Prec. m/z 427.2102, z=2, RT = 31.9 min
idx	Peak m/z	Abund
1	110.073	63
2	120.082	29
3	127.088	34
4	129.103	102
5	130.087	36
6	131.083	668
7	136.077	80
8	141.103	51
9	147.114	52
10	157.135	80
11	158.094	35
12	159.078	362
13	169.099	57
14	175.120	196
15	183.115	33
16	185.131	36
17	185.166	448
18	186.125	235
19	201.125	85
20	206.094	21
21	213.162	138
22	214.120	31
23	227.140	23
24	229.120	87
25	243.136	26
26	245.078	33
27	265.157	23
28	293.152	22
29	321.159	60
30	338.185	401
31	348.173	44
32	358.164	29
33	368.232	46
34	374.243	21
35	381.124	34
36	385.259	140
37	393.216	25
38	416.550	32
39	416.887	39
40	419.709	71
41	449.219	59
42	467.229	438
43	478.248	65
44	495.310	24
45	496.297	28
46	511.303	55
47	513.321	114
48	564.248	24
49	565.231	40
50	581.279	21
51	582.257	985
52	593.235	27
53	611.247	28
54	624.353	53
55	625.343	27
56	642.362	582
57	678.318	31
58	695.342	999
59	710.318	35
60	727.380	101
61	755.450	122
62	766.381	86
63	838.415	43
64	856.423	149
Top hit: SALDQ(+0.98)YR (favoured) / SALDEYR (outside chance)
Assigned peaks for the leading candidate: {"a2+": 131.083, "immonium Y": 136.077, "internal AL-CO": 157.135, "y1-NH3+": 158.094, "b2+": 159.078, "y1+": 175.120, "internal AL": 185.131, "internal LD-CO": 201.125, "internal LD": 229.120, "internal DQ(+0.98)": 245.078, "y2-NH3+": 321.159, "y2+": 338.185, "y5++": 348.173, "internal LDQ(+0.98)": 358.164, "y3-H2O+": 449.219, "y3+": 467.229, "y4-H2O+": 564.248, "y4-NH3+": 565.231, "y4+": 582.257, "y5-NH3+": 678.318, "y5+": 695.342, "y6+": 766.381}
Further peaks fit a co-eluting peptide: NVLVESEHQVK (3+), giving y1+ 147.114, b2+ 214.120, y3+ 374.243, y4+ 511.303, y6+ 727.380, y7+ 856.423

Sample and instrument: Organism(s): Homo sapiens. For digestion, trypsin was used. The technique used to fragment the peptides was HCD.